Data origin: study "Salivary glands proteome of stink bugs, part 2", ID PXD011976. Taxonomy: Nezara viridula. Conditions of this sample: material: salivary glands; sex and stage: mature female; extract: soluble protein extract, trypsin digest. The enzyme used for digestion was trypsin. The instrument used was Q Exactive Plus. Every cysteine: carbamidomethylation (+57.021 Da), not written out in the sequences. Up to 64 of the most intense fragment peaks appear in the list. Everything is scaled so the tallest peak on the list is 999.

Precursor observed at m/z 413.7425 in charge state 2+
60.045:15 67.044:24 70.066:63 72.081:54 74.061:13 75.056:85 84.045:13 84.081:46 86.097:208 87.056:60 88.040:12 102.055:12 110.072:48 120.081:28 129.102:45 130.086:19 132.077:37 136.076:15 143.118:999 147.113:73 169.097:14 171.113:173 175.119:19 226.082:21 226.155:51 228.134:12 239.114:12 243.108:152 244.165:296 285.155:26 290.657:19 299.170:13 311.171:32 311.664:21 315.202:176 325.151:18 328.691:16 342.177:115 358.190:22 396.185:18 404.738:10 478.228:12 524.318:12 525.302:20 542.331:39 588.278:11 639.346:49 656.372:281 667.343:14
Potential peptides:
1) GINQVAPK, 0.99
Calculated mass: 825.4709 Da
Precursor mass error: -0.5 ppm
Share of listed intensity explained: 86%
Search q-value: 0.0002
Source protein: Large ribosomal subunit protein uL30 (NEZAVI_LOCUS8532, A0A9P0HBI2)
Protein positions: 120-127
Protein's organism: Nezara viridula
Precursor neutral mass: 825.470 Da
Residues the ladder does not order: G1-I2, Q4-V5
Assignments: a2 = 143.118, y2 = 244.165, y6 = 656.372, imm(L/I) = 86.097, y3 = 315.202, b2 = 171.113, internal-NQ = 243.108, internal-NQV = 342.177, y1 = 147.113, imm(P) = 70.066, imm(N) = 87.056, imm(V) = 72.081, y2-H2O = 226.155, y6-NH3 = 639.346, imm(K-NH3) = 84.081, y1-H2O = 129.102, y5 = 542.331, b3 = 285.155, y5-NH3 = 525.302, y1-NH3 = 130.086, b4-NH3 = 396.185, y6++ = 328.691, internal-AP = 169.097, internal-QVA = 299.170, imm(Q-NH3) = 84.045, internal-IN = 228.134, parent-H2O++ = 404.738